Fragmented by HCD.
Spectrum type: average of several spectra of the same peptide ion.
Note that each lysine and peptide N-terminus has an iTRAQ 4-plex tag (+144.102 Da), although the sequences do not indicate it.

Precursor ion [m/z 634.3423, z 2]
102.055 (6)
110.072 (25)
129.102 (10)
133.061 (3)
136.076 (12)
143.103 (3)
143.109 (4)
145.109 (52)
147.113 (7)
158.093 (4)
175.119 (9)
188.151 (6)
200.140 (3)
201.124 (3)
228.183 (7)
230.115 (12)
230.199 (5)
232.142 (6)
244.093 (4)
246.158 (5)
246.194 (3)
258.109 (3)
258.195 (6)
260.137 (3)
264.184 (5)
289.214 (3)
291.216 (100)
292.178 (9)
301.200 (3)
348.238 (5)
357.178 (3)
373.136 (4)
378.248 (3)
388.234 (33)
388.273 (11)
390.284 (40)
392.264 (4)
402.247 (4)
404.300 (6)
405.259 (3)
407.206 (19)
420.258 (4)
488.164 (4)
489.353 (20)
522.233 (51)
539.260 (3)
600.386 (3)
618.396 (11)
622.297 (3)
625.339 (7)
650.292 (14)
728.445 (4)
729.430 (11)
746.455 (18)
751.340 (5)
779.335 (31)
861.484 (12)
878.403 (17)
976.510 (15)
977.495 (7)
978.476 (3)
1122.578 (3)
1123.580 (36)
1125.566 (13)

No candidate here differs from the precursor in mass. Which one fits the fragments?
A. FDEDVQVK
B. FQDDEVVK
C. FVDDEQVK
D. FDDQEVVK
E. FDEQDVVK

It's D: FDDQEVVK.

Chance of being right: 99%
Assigned peaks:
ion	m/z
y1 +K	291.216
y2 +V	390.284
y3 +V	489.353
y4 +E	618.396
y5 +Q	746.455
y6 +D	861.484
y7 +D	976.510
b1 +F	292.178
b2 +D	407.206
b3 +D	522.233
b4 +Q	650.292
b5 +E	779.335
b6 +V	878.403
y4-H2O	600.386
y5-H2O	728.445
y5-NH3	729.430
a1	264.184
a4	622.297
a5	751.340
precursor-H2O++	625.339
int. QE-CO	230.115
int. DQ	244.093
int. QE	258.109
int. QEV	357.178
int. DQE	373.136
int. DDQE	488.164
imm. E	102.055
intact tag	145.109